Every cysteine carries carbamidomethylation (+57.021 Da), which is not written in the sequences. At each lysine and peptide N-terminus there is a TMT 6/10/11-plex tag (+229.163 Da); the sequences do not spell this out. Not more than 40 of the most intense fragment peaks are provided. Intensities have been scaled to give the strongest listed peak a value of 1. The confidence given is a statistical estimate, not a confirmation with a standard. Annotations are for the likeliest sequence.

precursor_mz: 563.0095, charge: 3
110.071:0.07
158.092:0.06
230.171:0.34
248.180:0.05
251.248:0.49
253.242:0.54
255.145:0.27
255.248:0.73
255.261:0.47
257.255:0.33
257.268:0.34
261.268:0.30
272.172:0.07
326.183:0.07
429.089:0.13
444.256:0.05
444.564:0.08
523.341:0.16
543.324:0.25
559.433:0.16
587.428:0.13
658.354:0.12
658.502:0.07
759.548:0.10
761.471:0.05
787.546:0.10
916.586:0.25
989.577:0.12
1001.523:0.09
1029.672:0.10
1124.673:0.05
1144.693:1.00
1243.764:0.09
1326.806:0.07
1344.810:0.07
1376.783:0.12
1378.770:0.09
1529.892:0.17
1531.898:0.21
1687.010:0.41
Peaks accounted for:
158.092 y1-NH3
230.171 whole tag
255.145 y2-NH3
272.172 y2
326.183 y3-NH3
444.256 y4
543.324 y5
559.433 a1
587.428 b1
658.354 y6
658.502 a2
759.548 a3
787.546 b3
916.586 b4
1001.523 y9
1029.672 b5
1144.693 b6
1243.764 b7
1326.806 b8-H2O
1344.810 b8
1687.010 precursor
Sequence: KVTEIDVTAPR (confidence 0.99)
Monoisotopic mass: 1686.0082 Da
Precursor mass error: -0.9 ppm
Matched intensity: 46%
Protein: Pdgfa associated protein 1a (A0A3Q2GRW8)

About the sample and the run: The sample material stems from Cyprinodon variegatus. Sample details: run type: fraction series; material: liver; sex: male; TMT mix: 5 ethinyl estradiol 100 ng/L pools and 5 solvent control (DMSO) pools; time: 7 days exposure. Peptides were produced with trypsin as the protease. Analysis was carried out on LTQ Orbitrap Elite.